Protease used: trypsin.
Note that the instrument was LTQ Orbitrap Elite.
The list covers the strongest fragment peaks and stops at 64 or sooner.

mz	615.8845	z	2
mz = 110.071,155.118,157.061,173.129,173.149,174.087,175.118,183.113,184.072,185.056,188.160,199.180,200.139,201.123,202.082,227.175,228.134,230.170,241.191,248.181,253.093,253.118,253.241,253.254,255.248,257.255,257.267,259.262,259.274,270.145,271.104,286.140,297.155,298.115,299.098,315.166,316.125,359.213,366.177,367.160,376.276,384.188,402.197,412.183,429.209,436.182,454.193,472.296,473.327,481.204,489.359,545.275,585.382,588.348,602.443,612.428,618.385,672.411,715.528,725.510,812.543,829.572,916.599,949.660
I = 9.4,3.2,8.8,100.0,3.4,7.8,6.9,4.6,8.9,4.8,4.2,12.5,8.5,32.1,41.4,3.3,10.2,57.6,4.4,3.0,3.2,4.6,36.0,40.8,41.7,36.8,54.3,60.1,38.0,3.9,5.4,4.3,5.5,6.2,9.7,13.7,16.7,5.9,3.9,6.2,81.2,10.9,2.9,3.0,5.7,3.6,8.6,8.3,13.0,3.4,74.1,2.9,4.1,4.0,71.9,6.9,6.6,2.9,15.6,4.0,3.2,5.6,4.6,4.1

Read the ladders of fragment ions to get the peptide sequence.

From precursor m/z 615.8845 and charge 2+, the neutral mass comes to 1229.754 Da.

y series, read from the C-terminus, starting from water plus a proton (19.018):
y1 376.276: +357.258 = K(+229.16)
y2 489.359: +113.083 = L/I
y3 602.443: +113.084 = L/I
y4 715.528: +113.085 = L/I
y5 829.572: +114.044 = N
y6 916.599: +87.027 = S
How far from the last y ion to MH+? 314.16 = a stretch of undetermined residues

The b ions, taken from the N-terminus, build up from a proton (1.007):
b2 201.123: +200.116 = a gap (could be L/I + S, or T + V, in either order)
b3 315.166: +114.043 = N
b4 402.197: +87.031 = S

These steps get as far as {200.116}NSNLLLK[TMT6plex], leaving the gaps open. L stands for leucine or isoleucine, which have the same mass.

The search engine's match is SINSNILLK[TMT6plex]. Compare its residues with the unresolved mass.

SI weighs 200.116, for the gap of 200.116.
Calculated mass 1229.755 Da; observed 1229.754 Da.

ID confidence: 0.99
Fragment assignments: 173.129: a2, 183.113: b2-H2O, 201.123: b2, 230.170: whole tag, 297.155: b3-H2O, 298.115: int(NSN-H2O), 315.166: b3, 316.125: int(NSN), 376.276: y1, 384.188: b4-H2O, 402.197: b4, 429.209: int(INSN), 489.359: y2, 602.443: y3, 715.528: y4, 812.543: y5-NH3, 829.572: y5, 916.599: y6